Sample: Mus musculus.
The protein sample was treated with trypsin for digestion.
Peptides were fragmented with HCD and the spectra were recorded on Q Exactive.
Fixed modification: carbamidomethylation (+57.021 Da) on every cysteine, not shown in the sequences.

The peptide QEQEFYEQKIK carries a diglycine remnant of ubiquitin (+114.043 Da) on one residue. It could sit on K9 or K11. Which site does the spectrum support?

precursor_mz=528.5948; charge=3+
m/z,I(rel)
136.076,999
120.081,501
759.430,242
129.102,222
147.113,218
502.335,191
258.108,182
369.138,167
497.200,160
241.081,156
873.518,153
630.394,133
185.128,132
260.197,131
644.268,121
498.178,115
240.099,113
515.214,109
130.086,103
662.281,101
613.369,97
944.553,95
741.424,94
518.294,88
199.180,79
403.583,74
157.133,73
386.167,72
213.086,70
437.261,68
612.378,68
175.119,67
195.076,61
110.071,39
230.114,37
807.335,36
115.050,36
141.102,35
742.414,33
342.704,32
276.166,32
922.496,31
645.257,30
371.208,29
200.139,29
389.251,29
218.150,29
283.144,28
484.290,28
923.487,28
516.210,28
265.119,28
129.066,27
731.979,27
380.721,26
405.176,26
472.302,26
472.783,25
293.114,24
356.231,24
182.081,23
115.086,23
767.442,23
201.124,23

Evidence: y1 at 147.113 and y2 at 260.197. Fits K9. Does not fit K11. Result: site K9, QEQEFYEQK(+114.04)IK.

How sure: 0.99
Marked peaks:
| m/z | ion |
|---|---|
| 147.113 | y1 |
| 260.197 | y2 |
| 502.335 | y3 |
| 630.394 | y4 |
| 759.430 | y5 |
| 922.496 | y6 |
| 258.108 | b2 |
| 386.167 | b3 |
| 515.214 | b4 |
| 662.281 | b5 |
| 129.102 | y1-H2O |
| 130.086 | y1-NH3 |
| 613.369 | y4-NH3 |
| 741.424 | y5-H2O |
| 742.414 | y5-NH3 |
| 240.099 | b2-H2O |
| 241.081 | b2-NH3 |
| 369.138 | b3-NH3 |
| 497.200 | b4-H2O |
| 498.178 | b4-NH3 |
| 644.268 | b5-H2O |
| 645.257 | b5-NH3 |
| 807.335 | b6-H2O |
| 230.114 | a2 |
| 265.119 | int(YE-CO) |
| 293.114 | int(YE) |
| 356.231 | int(K(+114.04)I) |
| 405.176 | int(QEF) |
| 484.290 | int(QK(+114.04)I) |
| 120.081 | imm(F) |
| 136.076 | imm(Y) |